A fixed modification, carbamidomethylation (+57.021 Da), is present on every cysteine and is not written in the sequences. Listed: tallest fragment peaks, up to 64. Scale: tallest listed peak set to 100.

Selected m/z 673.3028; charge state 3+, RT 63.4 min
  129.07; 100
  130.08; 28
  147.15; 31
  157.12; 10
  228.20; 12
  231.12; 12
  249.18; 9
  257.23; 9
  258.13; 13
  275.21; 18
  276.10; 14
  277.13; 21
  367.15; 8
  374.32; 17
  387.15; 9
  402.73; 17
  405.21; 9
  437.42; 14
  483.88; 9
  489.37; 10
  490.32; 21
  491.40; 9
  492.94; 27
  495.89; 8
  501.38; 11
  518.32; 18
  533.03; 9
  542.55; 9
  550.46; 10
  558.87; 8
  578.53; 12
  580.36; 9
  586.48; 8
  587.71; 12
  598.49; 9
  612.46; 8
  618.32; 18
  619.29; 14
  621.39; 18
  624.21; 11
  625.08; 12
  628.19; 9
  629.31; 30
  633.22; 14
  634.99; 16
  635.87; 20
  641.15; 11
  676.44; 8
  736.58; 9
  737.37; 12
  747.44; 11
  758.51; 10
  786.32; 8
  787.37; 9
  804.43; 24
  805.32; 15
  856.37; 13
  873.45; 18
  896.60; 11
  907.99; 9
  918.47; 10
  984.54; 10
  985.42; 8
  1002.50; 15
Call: KFEIDNGNES[Phospho]GEEDVKK [firm, 99%]
Modifications: phosphorylation on S10
Elemental formula: C81H129N22O36P
Backbone bonds with an ion: 9 of 16
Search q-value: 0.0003
Protein: tRNA (uracil-O(2)-)-methyltransferase (TRM44, Q02648)
Location: 98-114
Taxon: Saccharomyces cerevisiae
Measured neutral mass: 2016.887 Da
Order taken from the database: K1-E3, D5-N8, E9-G11
Peak assignments:
129.07 y(1)-H2O
147.15 y(1)
257.23 y(2)-H2O
275.21 y(2)
374.32 y(3)
402.73 b(7)^2 or y(7)^2
405.21 b(3)
437.42 y(8)-H3PO4^2
489.37 y(4)
490.32 a(4)
518.32 b(4)
558.87 b(10)-H3PO4^2 or y(10)-H3PO4^2
618.32 y(5)
747.44 y(6)
758.51 y(14)-H3PO4^2
787.37 b(7)-NH3 or y(7)-NH3
804.43 y(7) or b(7)
873.45 y(8)-H3PO4
896.60 y(16)-H3PO4^2
918.47 b(8)
1002.50 y(9)-H3PO4

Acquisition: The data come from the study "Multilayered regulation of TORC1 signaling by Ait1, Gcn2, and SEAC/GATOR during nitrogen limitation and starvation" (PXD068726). Sample source (organism): Saccharomyces cerevisiae. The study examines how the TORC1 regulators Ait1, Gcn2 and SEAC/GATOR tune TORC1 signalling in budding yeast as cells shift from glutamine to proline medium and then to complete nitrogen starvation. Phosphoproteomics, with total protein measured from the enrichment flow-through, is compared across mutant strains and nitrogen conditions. Digestion: trypsin. MS used: Orbitrap Fusion Lumos. Fragment m/z values are accurate only to about 0.5.